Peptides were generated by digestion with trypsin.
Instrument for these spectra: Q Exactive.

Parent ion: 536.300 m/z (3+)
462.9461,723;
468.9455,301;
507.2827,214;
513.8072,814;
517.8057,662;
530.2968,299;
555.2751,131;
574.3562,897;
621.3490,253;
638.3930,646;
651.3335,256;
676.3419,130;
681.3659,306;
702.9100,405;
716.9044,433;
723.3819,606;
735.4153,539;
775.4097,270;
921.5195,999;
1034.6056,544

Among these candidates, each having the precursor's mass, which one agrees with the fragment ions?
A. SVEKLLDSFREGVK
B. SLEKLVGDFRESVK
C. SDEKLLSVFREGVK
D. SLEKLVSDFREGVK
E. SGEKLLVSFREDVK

Answer: C, SDEKLLSVFREGVK. Matches among the b and y ions: 2 for A, 1 for B, 8 for C, 2 for D and 1 for E.

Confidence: confident, 99%
Peak labels: y8 = 921.52 | y10^2 = 574.36 | y9^2 = 517.81 | y11^2 = 638.39 | y9 = 1034.61 | y6 = 735.42 | y12^2 = 702.91 | b12^2 = 681.37 | y12^3 = 468.95 | prec-H2O^3 = 530.30 | b5-H2O = 555.28